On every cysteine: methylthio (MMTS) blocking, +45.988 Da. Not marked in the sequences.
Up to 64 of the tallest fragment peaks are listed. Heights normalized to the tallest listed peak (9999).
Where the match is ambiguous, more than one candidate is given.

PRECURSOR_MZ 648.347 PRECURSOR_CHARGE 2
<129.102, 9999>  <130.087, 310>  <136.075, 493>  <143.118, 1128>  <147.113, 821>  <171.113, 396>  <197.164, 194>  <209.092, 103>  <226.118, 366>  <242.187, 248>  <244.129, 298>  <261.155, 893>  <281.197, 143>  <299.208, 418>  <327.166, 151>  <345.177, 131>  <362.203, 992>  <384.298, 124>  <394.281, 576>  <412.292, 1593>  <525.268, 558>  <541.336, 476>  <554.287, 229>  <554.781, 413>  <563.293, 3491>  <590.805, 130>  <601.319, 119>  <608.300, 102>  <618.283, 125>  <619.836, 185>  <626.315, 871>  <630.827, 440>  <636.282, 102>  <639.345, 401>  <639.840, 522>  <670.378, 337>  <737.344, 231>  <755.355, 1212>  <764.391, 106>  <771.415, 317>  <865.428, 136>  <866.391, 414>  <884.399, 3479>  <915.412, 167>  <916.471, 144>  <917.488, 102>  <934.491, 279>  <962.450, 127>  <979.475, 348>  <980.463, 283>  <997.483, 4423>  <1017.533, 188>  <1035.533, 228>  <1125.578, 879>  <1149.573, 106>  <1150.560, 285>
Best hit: GLKLEETYTNK
ID confidence: almost certain, 99%
Chemical formula: C57H94N14O20 | Calculated mass: 1294.6769 Da | Cleavages seen: 10 of 10 | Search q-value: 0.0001 | Protein: Hydroxymethylglutaryl-CoA synthase, mitochondrial (Hmgcs2, P22791) | Organism: Rattus norvegicus | Precursor neutral mass: 1294.679 Da | Residues whose order the peaks leave open: none
What each peak is:
  129.10 y1-H2O
  130.09 y1-NH3
  136.08 Imm-Y
  143.12 a2
  147.11 y1
  171.11 b2
  242.19 LK internal
  244.13 y2-NH3
  261.16 y2
  281.20 b3-H2O
  299.21 b3
  345.18 y3-NH3
  362.20 y3
  384.30 a4
  394.28 b4-H2O
  412.29 b4
  525.27 y4
  541.34 b5
  554.29 y9-H2O²⁺
  554.78 y9-NH3²⁺
  563.29 y9²⁺
  608.30 y5-H2O
  619.84 y10²⁺
  626.32 y5
  639.35 precursor-H2O²⁺
  670.38 b6
  737.34 y6-H2O
  755.36 y6
  866.39 y7-H2O
  884.40 y7
  916.47 b8-H2O
  934.49 b8
  979.48 y8-H2O
  980.46 y8-NH3
  997.48 y8
  1017.53 b9-H2O
  1035.53 b9
  1125.58 y9
  1149.57 b10

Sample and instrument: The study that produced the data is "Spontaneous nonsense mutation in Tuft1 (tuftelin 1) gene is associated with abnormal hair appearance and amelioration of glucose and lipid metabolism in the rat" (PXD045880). The sample under study is from Rattus norvegicus. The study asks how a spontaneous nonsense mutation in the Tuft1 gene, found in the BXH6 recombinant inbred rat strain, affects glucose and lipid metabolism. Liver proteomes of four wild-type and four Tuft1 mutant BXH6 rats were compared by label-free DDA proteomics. The protease here was trypsin. Peptides were fragmented with HCD and the spectra were recorded on Orbitrap Exploris 480.